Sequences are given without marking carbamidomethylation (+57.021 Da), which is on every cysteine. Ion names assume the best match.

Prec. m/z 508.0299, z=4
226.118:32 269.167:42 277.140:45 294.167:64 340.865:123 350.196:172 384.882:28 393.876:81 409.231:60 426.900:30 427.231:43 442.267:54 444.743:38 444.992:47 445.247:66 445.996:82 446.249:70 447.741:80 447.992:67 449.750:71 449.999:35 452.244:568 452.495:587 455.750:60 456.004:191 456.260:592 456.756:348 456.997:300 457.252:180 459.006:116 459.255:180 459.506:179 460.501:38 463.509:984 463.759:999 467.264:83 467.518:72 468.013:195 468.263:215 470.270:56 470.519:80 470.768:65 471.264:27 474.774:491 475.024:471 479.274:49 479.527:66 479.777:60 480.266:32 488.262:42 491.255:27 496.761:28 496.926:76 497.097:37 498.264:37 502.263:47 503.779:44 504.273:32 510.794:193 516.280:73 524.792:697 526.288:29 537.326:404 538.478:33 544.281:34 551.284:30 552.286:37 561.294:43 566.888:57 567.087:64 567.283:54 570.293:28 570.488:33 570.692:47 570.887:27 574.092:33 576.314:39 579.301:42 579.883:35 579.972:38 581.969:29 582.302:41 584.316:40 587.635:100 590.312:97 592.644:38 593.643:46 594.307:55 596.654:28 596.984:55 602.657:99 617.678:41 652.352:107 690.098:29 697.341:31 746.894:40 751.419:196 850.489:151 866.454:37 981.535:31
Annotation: 537.33 [y(4)+] | 269.17 [y(4)++] | 652.35 [y(5)+] | 751.42 [y(6)+] | 850.49 [y(7)+] | 981.54 [y(8)+] | 456.26 [b(9)++] | 524.79 [b(10)++] | 350.20 [b(10)+++] | 590.31 [b(11)++] | 393.88 [b(11)+++] | 426.90 [b(12)+++] | 746.89 [b(14)++] | 498.26 [b(14)+++] | 551.28 [y(9)-NH3++] | 516.28 [b(10)-NH3++] | 427.23 [b(12)+++ isotope]
Candidate: GGR(+28.03)GR(+28.03)GSLNHMVVDHRPK (unlikely, 35%)
Measured neutral mass: 2028.090 Da

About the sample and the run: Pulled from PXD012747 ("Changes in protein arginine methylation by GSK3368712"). The sample originates from Homo sapiens. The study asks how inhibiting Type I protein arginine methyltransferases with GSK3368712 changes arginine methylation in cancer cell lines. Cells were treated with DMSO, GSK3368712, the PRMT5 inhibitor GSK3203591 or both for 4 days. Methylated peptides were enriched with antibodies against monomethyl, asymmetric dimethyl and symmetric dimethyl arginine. The proteins had been digested by trypsin. Fragmentation by HCD.